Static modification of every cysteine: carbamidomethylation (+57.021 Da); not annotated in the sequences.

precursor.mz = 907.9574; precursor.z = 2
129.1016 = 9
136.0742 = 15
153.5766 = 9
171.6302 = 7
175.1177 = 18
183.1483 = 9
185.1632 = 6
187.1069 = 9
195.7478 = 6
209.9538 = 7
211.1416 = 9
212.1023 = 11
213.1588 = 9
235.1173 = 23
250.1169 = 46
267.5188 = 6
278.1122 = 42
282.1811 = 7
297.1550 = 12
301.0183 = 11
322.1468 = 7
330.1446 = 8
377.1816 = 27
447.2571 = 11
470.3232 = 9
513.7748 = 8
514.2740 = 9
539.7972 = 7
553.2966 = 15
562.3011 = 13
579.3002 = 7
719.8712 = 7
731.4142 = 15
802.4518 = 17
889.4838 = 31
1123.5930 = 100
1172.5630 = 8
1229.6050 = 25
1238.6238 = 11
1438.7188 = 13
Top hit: NYVSLDPHSAPAQIFR
How sure: 99%
Mods: none | Chemical formula: C82H123N23O24 | Monoisotopic mass: 1813.9111 Da | Precursor mass error: -6.0 ppm | Matched intensity: 69% | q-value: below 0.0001 | Protein's organism: Nitrospira moscoviensis | Neutral mass: 1813.900 Da | Residues the ladder does not order: N1-Y2, S4-L5, P11-F15
Identified fragments: 136.07 [Imm-Y], 175.12 [y1+], 187.11 [int VS], 235.12 [int PH], 250.12 [a2+], 278.11 [b2+], 297.16 [int PAQ], 322.15 [int PHS], 377.18 [b3+], 513.77 [y9++], 514.27 [y9++ isotope], 553.30 [y10-H2O++], 562.30 [y10++], 719.87 [y13++], 731.41 [y6+], 802.45 [y7+], 889.48 [y8+], 1123.59 [y10+], 1238.62 [y11+]

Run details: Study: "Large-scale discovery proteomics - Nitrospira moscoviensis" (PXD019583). In terms of species, the sample is from Nitrospira moscoviensis. Experimental condition: run type: fraction series; strain: M-1; genome: NZ_CP011801.1; material: cells; medium: NOB mineral salts medium with nitrite; setting: membrane bioreactor, steady state; extract: soluble protein fraction, high pH reversed-phase fractionated; fraction: high pH fraction 6. Digested with trypsin. The instrument in this experiment was Q Exactive.